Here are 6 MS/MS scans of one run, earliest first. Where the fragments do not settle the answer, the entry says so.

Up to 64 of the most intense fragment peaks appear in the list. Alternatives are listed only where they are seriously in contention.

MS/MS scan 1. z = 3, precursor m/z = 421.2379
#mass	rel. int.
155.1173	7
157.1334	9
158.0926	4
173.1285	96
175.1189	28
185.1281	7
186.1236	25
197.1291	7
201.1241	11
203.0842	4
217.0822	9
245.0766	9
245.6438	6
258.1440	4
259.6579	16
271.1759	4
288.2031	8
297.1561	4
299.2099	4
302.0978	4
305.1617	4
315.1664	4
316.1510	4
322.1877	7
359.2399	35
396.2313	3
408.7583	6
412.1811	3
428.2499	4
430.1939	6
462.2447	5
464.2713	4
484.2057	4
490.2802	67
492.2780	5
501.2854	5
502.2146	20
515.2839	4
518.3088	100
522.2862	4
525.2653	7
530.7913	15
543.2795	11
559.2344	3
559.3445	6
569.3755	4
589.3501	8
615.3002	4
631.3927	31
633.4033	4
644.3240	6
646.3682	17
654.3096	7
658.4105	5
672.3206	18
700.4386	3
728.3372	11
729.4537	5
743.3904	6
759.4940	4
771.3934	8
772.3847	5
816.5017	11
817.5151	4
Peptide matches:
1) TVDEGKIPVFR selected as M+1, almost certain
Peak identities: 158.0926 [y1-NH3], 173.1285 [a2], 175.1189 [y1], 186.1236 [internal-GK], 197.1291 [internal-PV], 201.1241 [b2], 217.0822 [internal-DE-CO], 245.0766 [internal-DE], 259.6579 [y4(2+)], 297.1561 [internal-EGK-H2O], 299.2099 [internal-GKI], 302.0978 [internal-DEG], 305.1617 [y2-NH3], 315.1664 [internal-EGK], 316.1510 [b3], 322.1877 [y2], 408.7583 [y7(2+)], 428.2499 [internal-EGKI], 430.1939 [internal-DEGK], 464.2713 [y8-H2O(2+)], 484.2057 [b5-H2O], 501.2854 [y4-NH3], 502.2146 [b5], 518.3088 [y4], 530.7913 [y9(2+)], 631.3927 [y5], 743.3904 [b7], 759.4940 [y6], 816.5017 [y7]

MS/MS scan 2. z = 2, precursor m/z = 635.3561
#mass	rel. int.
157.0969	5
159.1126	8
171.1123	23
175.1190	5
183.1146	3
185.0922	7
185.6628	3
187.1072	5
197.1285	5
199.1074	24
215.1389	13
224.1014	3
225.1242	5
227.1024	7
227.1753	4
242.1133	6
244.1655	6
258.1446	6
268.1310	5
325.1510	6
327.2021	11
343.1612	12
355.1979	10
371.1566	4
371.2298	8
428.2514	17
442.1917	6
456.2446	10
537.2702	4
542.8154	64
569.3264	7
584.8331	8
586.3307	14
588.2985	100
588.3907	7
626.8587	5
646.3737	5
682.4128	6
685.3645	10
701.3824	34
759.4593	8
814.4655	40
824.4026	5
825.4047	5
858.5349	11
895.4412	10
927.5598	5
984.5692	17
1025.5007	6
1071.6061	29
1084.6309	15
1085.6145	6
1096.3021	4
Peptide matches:
1) TPSGIIIPD(cam)TAK, about even
2) TPSGIIIPDTAK(cam), less likely
The fragments leave the site open.
Peak identities for the first candidate: 157.0969 [internal-PS-CO], 171.1123 [a2], 185.0922 [internal-PS], 199.1074 [b2], 224.1014 [internal-PSG-H2O], 227.1753 [internal-II], 242.1133 [internal-PSG], 258.1446 [a3], 268.1310 [b3-H2O], 325.1510 [b4-H2O], 343.1612 [b4], 355.1979 [internal-PSGI], 371.1566 [internal-PD(cam)T], 371.2298 [internal-SGII], 428.2514 [a5], 442.1917 [internal-PD(cam)TA], 456.2446 [b5], 569.3264 [b6], 584.8331 [y11(2+)], 588.2985 [y5], 682.4128 [b7], 701.3824 [y6], 814.4655 [y7], 984.5692 [y9], 1071.6061 [y10]

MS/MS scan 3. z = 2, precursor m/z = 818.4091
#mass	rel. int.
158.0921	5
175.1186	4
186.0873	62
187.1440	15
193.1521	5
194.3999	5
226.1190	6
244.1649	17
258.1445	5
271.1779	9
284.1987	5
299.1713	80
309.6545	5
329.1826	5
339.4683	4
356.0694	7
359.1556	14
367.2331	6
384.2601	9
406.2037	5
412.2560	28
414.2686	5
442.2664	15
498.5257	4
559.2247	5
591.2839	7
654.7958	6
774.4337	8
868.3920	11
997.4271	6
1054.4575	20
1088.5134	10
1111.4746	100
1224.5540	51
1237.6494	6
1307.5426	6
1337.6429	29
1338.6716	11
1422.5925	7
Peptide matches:
1) (cam)-AGIIIGGENYGQGSSR, more likely than not
Peak identities: 158.0921 [a2], 175.1186 [y1], 186.0873 [b2], 271.1779 [a3], 284.1987 [internal-GII], 299.1713 [b3], 384.2601 [a4], 406.2037 [y4], 412.2560 [b4], 591.2839 [y6], 868.3920 [y8], 997.4271 [y9], 1054.4575 [y10], 1111.4746 [y11], 1224.5540 [y12], 1337.6429 [y13]

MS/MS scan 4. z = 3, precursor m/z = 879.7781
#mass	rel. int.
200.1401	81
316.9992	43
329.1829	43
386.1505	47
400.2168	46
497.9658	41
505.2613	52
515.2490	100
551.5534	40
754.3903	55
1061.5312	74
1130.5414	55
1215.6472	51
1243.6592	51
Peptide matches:
1) AKEADPVSAFGGIVAFNDKVDGETAK selected as M+1, about even
Peak identities: 200.1401 [b2], 329.1829 [b3], 400.2168 [b4], 505.2613 [y5], 515.2490 [b5], 1061.5312 [y21(2+)], 1130.5414 [b12]

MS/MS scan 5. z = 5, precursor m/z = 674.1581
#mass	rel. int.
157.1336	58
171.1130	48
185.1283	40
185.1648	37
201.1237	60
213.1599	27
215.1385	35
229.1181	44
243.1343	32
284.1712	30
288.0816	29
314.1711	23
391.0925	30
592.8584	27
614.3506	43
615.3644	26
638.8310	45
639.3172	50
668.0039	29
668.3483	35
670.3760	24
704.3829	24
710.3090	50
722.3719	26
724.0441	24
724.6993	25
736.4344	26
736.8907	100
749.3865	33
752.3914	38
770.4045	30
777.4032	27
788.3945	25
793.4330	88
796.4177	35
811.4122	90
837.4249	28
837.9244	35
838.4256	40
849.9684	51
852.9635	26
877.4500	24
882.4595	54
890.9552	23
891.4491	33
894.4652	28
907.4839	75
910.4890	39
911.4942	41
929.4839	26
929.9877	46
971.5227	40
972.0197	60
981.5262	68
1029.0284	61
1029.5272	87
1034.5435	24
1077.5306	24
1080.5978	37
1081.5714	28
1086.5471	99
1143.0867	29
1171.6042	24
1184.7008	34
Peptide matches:
1) AVIEKEPDVVIDDGADLISTLHKEYPGLAEK selected as M+2, almost certain
Peak identities: 171.1130 [b2], 288.0816 [internal-DDG], 314.1711 [internal-DVV], 614.3506 [y6], 670.3760 [b6], 724.6993 [y20(3+)], 736.8907 [y13(2+)], 777.4032 [y7], 793.4330 [y14(2+)], 849.9684 [y15(2+)], 882.4595 [b8], 907.4839 [y16(2+)], 971.5227 [y18(2+)], 972.0197 [y18(2+)+i], 981.5262 [b9], 1029.0284 [y19(2+)], 1029.5272 [y19(2+)+i], 1034.5435 [y9], 1077.5306 [y20-H2O(2+)], 1080.5978 [b10], 1086.5471 [y20(2+)], 1143.0867 [y21(2+)], 1171.6042 [y10]

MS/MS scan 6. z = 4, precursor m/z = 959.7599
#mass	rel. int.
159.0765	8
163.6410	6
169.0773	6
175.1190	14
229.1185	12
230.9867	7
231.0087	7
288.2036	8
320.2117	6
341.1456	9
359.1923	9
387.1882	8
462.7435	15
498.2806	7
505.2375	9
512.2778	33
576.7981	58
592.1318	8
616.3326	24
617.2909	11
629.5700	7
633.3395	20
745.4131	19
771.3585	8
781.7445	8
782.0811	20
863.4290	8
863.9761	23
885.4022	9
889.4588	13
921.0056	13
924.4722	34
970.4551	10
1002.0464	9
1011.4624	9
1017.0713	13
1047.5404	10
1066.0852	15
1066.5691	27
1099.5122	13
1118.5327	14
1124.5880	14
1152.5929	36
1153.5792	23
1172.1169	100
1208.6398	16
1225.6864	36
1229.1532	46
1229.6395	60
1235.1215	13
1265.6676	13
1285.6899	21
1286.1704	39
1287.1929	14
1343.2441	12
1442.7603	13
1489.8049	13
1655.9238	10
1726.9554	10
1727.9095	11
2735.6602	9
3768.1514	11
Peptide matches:
1) ASDIKTPPNVEILNPDQYIATITDPNKELNIEIR selected as M+1, highly likely
Peak identities: 159.0765 [b2], 175.1190 [y1], 229.1185 [internal-DI], 288.2036 [y2], 341.1456 [internal-PDQ], 359.1923 [a4], 387.1882 [b4], 462.7435 [b9(2+)], 512.2778 [b10(2+)], 576.7981 [b11(2+)], 616.3326 [b6], 617.2909 [internal-PDQYI], 633.3395 [b12(2+)], 781.7445 [y20(3+)], 782.0811 [y20(3+)+i], 863.9761 [y15(2+)], 924.4722 [b9], 1002.0464 [y17(2+)], 1066.0852 [y18(2+)], 1152.5929 [b11], 1172.1169 [y20(2+)], 1225.6864 [y10], 1229.1532 [y21(2+)], 1265.6676 [b12], 1285.6899 [y22(2+)], 1655.9238 [y14], 1726.9554 [y15]

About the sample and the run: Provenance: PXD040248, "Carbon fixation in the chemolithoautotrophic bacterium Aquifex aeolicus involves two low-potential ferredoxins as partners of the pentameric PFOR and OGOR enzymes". The sample is from Aquifex aeolicus. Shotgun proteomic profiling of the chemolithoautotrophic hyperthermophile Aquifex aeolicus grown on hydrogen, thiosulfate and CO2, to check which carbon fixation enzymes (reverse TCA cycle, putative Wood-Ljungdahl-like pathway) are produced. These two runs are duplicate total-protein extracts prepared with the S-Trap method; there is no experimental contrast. The sample: strain: VF5; material: cells; medium: SME mineral medium with H2/CO2 and thiosulfate; time: late exponential phase; extract: soluble fraction. The proteins underwent trypsin digestion. Mass spectrometer: Q Exactive. Fragmentation method: HCD.